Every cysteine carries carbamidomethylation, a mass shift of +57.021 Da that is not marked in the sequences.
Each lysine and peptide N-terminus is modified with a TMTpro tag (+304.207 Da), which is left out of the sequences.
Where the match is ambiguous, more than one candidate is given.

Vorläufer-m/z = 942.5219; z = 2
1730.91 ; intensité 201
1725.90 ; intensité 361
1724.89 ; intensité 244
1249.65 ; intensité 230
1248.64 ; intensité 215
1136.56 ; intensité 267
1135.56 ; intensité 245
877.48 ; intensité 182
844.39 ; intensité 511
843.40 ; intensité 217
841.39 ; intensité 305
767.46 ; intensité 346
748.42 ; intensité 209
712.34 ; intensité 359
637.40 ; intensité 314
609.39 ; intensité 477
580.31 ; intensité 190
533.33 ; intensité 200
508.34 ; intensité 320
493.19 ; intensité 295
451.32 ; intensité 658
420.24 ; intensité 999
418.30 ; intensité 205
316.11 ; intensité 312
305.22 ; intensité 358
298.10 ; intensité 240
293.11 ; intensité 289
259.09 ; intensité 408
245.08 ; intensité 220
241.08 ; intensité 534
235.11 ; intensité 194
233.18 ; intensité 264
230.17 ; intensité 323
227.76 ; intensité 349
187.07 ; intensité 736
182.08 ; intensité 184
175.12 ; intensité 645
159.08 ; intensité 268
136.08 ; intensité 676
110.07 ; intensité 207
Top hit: DITNQEELWK
Posterior probability: 50%
Also possible: DITNQEEIWK - 50%
Neutral mass: 1883.029 Da
Matched peaks for the leading candidate: intact tag 305.22 | b1 420.24 | y1 451.32 | b2 533.33 | y2 637.40 | b4 748.42

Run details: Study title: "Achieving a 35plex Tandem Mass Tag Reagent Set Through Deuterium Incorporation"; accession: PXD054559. Sampled organism(s): Homo sapiens. Sample details: material: cells. Cleaved with trypsin. MS2 fragmentation method: HCD.